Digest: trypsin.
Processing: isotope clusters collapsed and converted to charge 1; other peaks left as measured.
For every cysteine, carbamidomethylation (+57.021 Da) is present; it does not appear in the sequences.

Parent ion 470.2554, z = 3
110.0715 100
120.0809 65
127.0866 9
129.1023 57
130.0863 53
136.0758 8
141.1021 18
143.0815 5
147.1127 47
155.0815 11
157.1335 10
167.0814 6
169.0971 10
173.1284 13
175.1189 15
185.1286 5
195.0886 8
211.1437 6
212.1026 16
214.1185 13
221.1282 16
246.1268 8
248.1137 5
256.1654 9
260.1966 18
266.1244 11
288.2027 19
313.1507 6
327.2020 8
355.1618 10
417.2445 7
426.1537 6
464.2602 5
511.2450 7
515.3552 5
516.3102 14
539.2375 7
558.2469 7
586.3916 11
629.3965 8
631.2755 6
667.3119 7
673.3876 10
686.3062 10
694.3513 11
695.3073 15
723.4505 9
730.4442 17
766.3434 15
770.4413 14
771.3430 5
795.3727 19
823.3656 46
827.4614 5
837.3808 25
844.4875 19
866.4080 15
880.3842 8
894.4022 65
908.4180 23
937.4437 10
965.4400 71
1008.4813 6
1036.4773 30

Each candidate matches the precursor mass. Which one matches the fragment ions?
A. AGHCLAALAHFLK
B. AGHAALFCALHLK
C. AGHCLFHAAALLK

Selected: C, AGHCLFHAAALLK. Tally of matched b and y ions: 5 for A, 3 for B and 13 for C.

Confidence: confident, 99%
Fragment matches: {"110.07": "imm. H", "965.44": "b(9)", "120.08": "imm. F", "894.40": "b(8)", "129.10": "y(1)-H2O", "130.09": "y(1)-NH3", "147.11": "y(1)", "823.37": "b(7)", "1036.48": "b(10)", "795.37": "a(7)", "260.20": "y(2)", "866.41": "a(8)", "214.12": "internal AAA", "586.39": "y(6)", "266.12": "b(3)", "157.13": "internal AL-CO", "686.31": "b(6)", "937.44": "a(9)", "723.45": "y(7)", "256.17": "internal AAL", "327.20": "internal AAAL", "195.09": "internal GH", "539.24": "b(5)", "511.25": "a(5)", "558.25": "internal HCLF", "1008.48": "a(10)", "426.15": "b(4)", "515.36": "y(5)", "185.13": "internal AL", "248.11": "b(3)-H2O", "143.08": "internal AA"}